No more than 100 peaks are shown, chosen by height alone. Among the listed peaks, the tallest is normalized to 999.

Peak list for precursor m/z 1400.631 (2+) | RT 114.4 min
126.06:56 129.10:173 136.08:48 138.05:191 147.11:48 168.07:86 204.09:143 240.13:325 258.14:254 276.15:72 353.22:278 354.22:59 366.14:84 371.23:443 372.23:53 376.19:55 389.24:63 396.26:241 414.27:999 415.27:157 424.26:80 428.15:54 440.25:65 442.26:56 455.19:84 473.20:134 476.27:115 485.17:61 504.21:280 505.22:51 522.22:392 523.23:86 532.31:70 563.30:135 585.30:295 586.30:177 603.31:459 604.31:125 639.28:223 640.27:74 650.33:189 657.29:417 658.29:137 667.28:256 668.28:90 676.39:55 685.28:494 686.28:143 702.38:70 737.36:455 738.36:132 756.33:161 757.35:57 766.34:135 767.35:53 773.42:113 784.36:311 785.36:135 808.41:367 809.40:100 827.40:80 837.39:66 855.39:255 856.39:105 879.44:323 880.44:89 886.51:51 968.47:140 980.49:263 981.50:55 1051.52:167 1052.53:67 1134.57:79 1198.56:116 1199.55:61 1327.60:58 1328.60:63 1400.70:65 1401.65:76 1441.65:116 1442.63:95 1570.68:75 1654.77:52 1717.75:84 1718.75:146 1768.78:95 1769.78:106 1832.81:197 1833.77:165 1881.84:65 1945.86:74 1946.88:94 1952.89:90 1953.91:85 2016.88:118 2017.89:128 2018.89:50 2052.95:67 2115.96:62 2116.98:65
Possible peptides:
  EKLC[Trioxidation]YVALDFENEM[Oxidation]ATAASSSSLEK (strong)
PTMs: trioxidation on C4 and oxidation on M14
Chemical formula: C117H186N28O47S2
Monoisotopic mass: 2799.2467 Da
Intensity explained: 60%
Bond coverage: 23 of 24
Precursor neutral mass: 2799.247 Da
Residues the ladder does not order: E1-K2
Explained peaks: 129.10 = y1-H2O, 136.08 = imm(Y), 147.11 = y1, 240.13 = b2-H2O, 258.14 = b2, 276.15 = y2, 353.22 = b3-H2O, 354.22 = b3-H2O 13C, 371.23 = b3, 372.23 = b3 13C, 376.19 = internal LDF, 389.24 = y3, 428.15 = internal LC[Trioxidation]Y, 476.27 = y4, 485.17 = internal C[Trioxidation]YVA, 504.21 = b4-H2O, 505.22 = b4-H2O 13C, 522.22 = b4, 523.23 = b4 13C, 563.30 = y5, 650.33 = y6, 657.29 = a5, 658.29 = a5 13C, 667.28 = b5-H2O, 668.28 = b5-H2O 13C, 685.28 = b5, 686.28 = b5 13C, 737.36 = y7, 766.34 = b6-H2O, 767.35 = b6-H2O 13C, 784.36 = b6, 785.36 = b6 13C, 808.41 = y8, 855.39 = b7, 856.39 = b7 13C, 879.44 = y9, 880.44 = y9 13C, 968.47 = b8, 980.49 = y10, 981.50 = y10 13C, 1051.52 = y11, 1052.53 = y11 13C, 1134.57 = y12-CH4SO, 1198.56 = y12, 1327.60 = y13, 1328.60 = y13 13C, 1441.65 = y14, 1570.68 = y15, 1717.75 = y16, 1718.75 = y16 13C, 1768.78 = y17-CH4SO, 1769.78 = y17-CH4SO 13C, 1945.86 = y18, 1952.89 = y19-CH4SO, 1953.91 = y19-CH4SO 13C, 2115.96 = y20

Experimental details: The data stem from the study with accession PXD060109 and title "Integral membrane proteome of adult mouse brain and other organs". Sample: Mus musculus. Conditions of this sample: genotype: wild type; material: bladder; extract: integral membrane fraction (carbonate-extracted); time: adult. Peptides were generated by digestion with trypsin.